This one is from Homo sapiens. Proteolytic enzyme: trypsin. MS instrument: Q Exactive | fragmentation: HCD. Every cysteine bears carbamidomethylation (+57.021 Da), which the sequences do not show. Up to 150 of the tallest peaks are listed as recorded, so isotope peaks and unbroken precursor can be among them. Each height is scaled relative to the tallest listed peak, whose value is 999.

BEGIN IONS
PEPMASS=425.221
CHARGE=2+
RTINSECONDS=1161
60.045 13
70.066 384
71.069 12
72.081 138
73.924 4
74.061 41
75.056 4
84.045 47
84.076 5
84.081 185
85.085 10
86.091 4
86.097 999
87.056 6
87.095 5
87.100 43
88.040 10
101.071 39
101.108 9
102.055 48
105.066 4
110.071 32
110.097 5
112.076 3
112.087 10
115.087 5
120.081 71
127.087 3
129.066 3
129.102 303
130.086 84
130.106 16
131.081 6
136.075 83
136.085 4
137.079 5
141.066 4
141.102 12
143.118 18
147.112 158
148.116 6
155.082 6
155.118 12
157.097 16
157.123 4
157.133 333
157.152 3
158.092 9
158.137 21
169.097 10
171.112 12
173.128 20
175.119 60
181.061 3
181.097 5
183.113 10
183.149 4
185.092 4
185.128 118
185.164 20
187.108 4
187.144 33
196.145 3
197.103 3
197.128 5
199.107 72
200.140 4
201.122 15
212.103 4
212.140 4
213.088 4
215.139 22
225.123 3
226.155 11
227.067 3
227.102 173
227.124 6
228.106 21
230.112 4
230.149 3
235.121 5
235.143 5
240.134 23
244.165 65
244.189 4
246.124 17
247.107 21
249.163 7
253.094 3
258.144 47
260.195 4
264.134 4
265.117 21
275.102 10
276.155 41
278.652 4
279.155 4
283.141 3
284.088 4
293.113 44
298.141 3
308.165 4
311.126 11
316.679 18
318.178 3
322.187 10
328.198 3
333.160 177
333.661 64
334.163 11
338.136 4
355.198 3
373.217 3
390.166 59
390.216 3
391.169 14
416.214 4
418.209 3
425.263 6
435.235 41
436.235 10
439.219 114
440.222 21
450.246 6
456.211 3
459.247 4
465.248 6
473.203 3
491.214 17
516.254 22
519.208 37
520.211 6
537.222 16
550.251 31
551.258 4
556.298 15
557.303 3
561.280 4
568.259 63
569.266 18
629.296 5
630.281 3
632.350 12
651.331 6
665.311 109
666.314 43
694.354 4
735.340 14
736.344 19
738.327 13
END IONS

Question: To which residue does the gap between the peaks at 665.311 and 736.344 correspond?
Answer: A gap of 71.033 fits alanine (A), residue mass 71.037.

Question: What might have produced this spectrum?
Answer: LAPEYEK
Match confidence: 99%
Could also be: none

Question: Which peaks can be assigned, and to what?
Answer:
y1 147.112
y2 276.155
y3 439.219
y4 568.259
y5 665.311
y5^2 333.160
y6 736.344
b2 185.128
y1-18 129.102
y1-17 130.086
y2-18 258.144
y4-18 550.251
a2 157.133
parent-18^2 416.214
AP-28 internal 141.102
AP internal 169.097
PE-28 internal 199.107
PE internal 227.102
EY-28 internal 265.117
EY-18 internal 275.102
EY internal 293.113
APE internal 298.141
PEY internal 390.166
PEYE internal 519.208
immonium P 70.066
immonium E-18 84.045
immonium K-17 84.081
immonium L/I 86.097
immonium K 101.108
immonium E 102.055
immonium Y 136.075
immonium P isotope 71.069
immonium K-17 isotope 85.085
immonium L/I isotope 87.100
y1-18 isotope 130.106
immonium Y isotope 137.079
y1 isotope 148.116
a2 isotope 158.137
PE internal isotope 228.106
y5^2 isotope 333.661
y5^2 2nd isotope 334.163
PEY internal isotope 391.169
y3 isotope 440.222
PEYE internal isotope 520.211
y4-18 isotope 551.258
y4 isotope 569.266
y5 isotope 666.314

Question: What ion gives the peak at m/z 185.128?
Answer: The signal at m/z 185.128 corresponds to b2, namely the first 2 residues (LA), charge 1+.

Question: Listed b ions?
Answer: b2.

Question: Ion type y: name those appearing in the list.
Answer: y1, y2, y3, y4, y5 and y6.

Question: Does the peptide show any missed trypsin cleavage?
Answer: There are none.